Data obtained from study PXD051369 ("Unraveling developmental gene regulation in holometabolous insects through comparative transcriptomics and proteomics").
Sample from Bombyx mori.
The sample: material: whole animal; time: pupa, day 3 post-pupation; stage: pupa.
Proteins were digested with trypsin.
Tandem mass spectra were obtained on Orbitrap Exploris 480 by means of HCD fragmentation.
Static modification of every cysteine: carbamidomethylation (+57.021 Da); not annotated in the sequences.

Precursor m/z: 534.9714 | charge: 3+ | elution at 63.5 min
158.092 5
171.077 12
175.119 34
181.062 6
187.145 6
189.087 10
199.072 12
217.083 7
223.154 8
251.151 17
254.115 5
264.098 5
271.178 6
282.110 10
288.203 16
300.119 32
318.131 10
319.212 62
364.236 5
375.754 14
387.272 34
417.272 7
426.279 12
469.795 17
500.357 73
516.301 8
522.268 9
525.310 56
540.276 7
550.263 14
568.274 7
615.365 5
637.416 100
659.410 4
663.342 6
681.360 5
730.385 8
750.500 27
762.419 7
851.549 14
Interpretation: IHLGEPLLDSAGKPR
Estimated confidence: 90%
Modifications: none; Formula: C71H119N21O21; Calculated mass: 1601.8889 Da; Precursor mass error: +2.1 ppm; Share of listed intensity explained: 12%; Backbone bonds with an ion: 5 of 14; Neutral mass: 1601.892 Da
Annotation:
y1 175.119
y6 615.365
y7 730.385
b2 251.151
b3 364.236
y1-17 158.092
a2 223.154